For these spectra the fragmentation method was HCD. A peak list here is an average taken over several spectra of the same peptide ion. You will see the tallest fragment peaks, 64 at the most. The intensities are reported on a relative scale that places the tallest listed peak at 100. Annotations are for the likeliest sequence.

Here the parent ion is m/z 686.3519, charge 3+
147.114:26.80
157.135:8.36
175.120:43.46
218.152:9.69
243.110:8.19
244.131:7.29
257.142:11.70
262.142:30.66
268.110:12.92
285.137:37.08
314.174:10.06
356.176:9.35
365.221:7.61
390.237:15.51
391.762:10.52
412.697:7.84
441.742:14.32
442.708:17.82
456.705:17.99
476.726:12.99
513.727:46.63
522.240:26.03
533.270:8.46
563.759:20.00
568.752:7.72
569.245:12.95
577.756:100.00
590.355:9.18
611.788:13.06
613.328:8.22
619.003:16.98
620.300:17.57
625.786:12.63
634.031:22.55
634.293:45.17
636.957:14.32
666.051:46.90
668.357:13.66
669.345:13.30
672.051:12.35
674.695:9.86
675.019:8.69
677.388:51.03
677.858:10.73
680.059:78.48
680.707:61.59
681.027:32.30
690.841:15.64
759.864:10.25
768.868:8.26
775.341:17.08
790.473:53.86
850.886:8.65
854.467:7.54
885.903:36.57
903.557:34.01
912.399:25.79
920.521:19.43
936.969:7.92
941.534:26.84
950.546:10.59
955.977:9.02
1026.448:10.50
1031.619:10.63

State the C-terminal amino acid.
Lysine, K.

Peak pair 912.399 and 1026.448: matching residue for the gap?
A difference of 114.049 is observed; it matches asparagine (N), residue mass 114.043.

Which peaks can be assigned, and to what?
147.114 (y1 +K), 262.142 (y2 +D), 390.237 (y3 +K), 590.355 (y5 +SI), 677.388 (y6 +S), 790.473 (y7 +I), 903.557 (y8 +L), 1031.619 (y9 +Q), 854.467 (y15++), 619.003 (y16+++ +F), 775.341 (b7), 912.399 (b8 +H), 456.705 (b8++), 1026.448 (b9 +N), 513.727 (b9++), 577.756 (b10++ +Q), 634.293 (b11++ +L), 690.841 (b12++ +I), 955.977 (b17++), 244.131 (y2-H2O), 568.752 (b10-H2O++), 569.245 (b10-NH3++), 625.786 (b11-NH3++), 768.868 (b14-H2O++), 243.110 (internal NQ)

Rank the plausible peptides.
SDFPRGDHNQLISSIKDK [0.99]